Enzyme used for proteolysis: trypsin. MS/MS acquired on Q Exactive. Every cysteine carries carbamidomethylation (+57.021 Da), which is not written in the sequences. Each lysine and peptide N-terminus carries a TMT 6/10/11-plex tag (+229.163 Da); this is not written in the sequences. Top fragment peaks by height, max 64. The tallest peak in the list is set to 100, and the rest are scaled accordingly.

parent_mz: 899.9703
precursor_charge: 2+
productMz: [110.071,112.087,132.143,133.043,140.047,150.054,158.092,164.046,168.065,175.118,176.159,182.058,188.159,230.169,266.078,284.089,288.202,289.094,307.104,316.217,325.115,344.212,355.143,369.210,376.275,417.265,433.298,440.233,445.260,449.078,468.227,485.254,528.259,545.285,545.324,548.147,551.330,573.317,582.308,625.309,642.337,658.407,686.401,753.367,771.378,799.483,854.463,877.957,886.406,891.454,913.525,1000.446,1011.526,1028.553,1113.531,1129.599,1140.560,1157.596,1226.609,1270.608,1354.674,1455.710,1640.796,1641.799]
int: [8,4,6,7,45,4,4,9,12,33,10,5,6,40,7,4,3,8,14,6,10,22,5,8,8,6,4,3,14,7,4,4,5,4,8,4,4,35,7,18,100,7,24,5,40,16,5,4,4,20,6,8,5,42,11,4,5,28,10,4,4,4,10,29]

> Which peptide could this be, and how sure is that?
1. NTQILNDEPPCLR 0.99

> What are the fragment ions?
Imm-R-NH3 (112.087); Imm-C(cam) (133.043); y1-NH3 (158.092); y1 (175.118); intact tag (230.169); y2 (288.202); a1 (316.217); b1 (344.212); int. PPC (355.143); a2 (417.265); b2 (445.260); int. PPCL (468.227); y4-NH3 (528.259); y4 (545.285); a3 (545.324); b3 (573.317); y5-NH3 (625.309); y5 (642.337); a4 (658.407); b4 (686.401); y6-H2O (753.367); y6 (771.378); b5 (799.483); y7 (886.406); prec-NH3++ (891.454); b6 (913.525); y8 (1000.446); b7-NH3 (1011.526); b7 (1028.553); y9 (1113.531); a8 (1129.599); b8-NH3 (1140.560); b8 (1157.596); y10 (1226.609); y11 (1354.674); y12 (1455.710)

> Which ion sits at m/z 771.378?
m/z 771.378 corresponds to y6, i.e. the last 6 residues (EPPCLR), charge 1+.

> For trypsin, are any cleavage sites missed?
Missed cleavages: none.